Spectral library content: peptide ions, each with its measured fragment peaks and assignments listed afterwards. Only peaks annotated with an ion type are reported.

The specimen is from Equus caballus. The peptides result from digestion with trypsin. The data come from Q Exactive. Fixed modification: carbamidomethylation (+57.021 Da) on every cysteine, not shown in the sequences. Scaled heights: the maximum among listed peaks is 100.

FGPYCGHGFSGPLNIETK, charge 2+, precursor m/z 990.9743
130.0865 27 y1-NH3
136.0759 24 immonium Y
147.1130 40 y1
230.1501 27 y2-H2O
248.1607 100 y2
302.1501 21 b3
325.1872 23 int PLN
359.1927 70 y3-H2O
377.2028 24 y3
490.2881 30 y4
604.3289 26 y5
791.3278 26 a7
819.3270 43 b7
871.4927 14 y8
876.3463 19 b8
958.5214 25 y9
995.4194 15 a9
1023.4128 25 b9
1162.6156 38 y11
1167.4686 30 b11
1356.6890 20 y13
1491.6439 20 b14
How sure: highly likely, 90%

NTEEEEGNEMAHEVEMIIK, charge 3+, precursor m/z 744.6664
130.0866 54 y1-NH3
147.1129 92 y1
172.0720 16 int GN
188.1031 90 a2
198.0877 40 b2-H2O
199.0716 40 b2-NH3
203.1029 27 int TE-CO
209.1038 10 int AH
213.0872 36 int TE-H2O
216.0982 100 b2
231.0979 47 int TE
241.0818 73 int EE-H2O
242.1862 13 y2-H2O
259.0927 39 int EE
260.1971 85 y2
267.1093 10 int HE
283.1038 12 int EGN-H2O
301.1140 20 int EGN
327.1299 27 b3-H2O
328.1142 17 b3-NH3
345.1406 15 b3
370.1255 19 int EEE-H2O
373.2803 16 y3
388.1353 11 int EEE
495.2205 13 int HEVE
504.3213 23 y4
633.3657 15 y5
732.4315 13 y6
861.4767 19 y7
998.5338 25 y8
1069.5704 18 y9
How sure: almost certain, 99%

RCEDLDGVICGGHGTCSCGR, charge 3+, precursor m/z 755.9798
133.0431 24 immonium C(cam)
157.1087 8 y1-H2O
158.0927 8 y1-NH3
167.0930 10 int GH-CO
175.1189 15 y1
195.0879 18 int GH
218.0597 4 int CG
232.1409 6 y2
252.1097 6 int GGH
274.1221 5 int IC
275.0808 8 int CGG
392.1709 5 y3
412.1406 5 int CGGH
446.1817 5 b3
467.6860 6 y8^2+
479.2044 11 y4
544.1835 5 b4-NH3
561.2090 36 b4
604.7224 5 y11^2+
639.2336 13 y5
674.2959 10 b5
740.2828 19 y6
772.2969 6 b6-NH3
779.2926 7 y7-H2O
789.3204 43 b6
797.3034 100 y7
829.3138 5 b7-NH3
846.3415 72 b7
917.4167 29 a8
928.3915 5 b8-NH3
934.3625 16 y8
945.4101 63 b8
991.3822 13 y9
1030.4988 14 a9
1048.4058 37 y10
1058.4944 20 b9
1191.4147 6 y11-NH3
1208.4364 40 y11
1304.5677 6 a12
1321.5173 11 y12
1332.5653 21 b12
How sure: almost certain, 99%

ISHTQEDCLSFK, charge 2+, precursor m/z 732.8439
130.0865 79 y1-NH3
133.0431 22 immonium C(cam)
147.1129 100 y1
294.1818 69 y2
320.1712 42 b3-H2O
338.1817 38 b3
381.2131 65 y3
654.3300 38 y5
898.3947 22 y7
953.3751 19 b8-H2O
1026.4512 24 y8
1127.5063 58 y9
How sure: almost certain, 99%